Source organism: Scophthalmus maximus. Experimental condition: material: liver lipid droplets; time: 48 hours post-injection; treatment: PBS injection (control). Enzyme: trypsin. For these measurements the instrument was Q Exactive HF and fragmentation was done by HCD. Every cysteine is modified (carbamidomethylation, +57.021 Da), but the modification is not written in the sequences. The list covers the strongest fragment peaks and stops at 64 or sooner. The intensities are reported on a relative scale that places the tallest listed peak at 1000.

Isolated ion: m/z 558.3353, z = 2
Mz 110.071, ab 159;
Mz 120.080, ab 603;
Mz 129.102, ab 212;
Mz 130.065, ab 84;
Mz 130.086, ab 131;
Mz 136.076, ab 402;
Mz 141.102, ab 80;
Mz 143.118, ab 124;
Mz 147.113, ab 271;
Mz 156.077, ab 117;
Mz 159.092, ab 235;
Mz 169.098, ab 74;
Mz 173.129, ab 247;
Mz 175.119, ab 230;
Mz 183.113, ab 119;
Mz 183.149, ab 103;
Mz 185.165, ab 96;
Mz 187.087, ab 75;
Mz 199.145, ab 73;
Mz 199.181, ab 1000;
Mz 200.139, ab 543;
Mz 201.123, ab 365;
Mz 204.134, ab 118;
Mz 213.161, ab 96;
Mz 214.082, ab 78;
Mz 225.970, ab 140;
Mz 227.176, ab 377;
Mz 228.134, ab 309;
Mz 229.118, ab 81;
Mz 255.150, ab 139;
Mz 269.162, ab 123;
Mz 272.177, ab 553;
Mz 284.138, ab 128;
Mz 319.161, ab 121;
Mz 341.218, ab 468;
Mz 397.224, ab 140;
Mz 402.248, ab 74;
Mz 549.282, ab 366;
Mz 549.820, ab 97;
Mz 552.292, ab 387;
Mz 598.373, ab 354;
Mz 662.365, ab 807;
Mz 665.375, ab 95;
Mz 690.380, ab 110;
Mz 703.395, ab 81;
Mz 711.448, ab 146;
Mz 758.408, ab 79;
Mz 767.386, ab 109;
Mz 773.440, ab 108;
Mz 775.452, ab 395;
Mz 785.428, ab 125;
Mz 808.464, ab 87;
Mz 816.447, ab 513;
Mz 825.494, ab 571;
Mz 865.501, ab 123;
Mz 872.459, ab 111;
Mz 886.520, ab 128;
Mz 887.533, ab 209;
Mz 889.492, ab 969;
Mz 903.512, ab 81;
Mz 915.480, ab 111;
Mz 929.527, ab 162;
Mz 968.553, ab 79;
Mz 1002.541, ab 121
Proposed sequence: LLNILM(+15.99)NLR
Assignment confidence: very strong
Molecular formula: C49H90N14O13S
Calculated mass: 1114.6533 Da
Share of listed intensity explained: 38%
Bonds covered: 6 of 8
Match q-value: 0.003
Residues whose order the peaks leave open: N7-L8
Peak labels: 175.119 y1 | 402.248 y3 | 549.282 y4 | 662.365 y5 | 775.452 y6 | 889.492 y7 | 227.176 b2 | 341.218 b3 | 711.448 y6-CH4SO | 825.494 y7-CH4SO | 872.459 y7-NH3 | 199.181 a2 | 549.820 precursor-NH3²⁺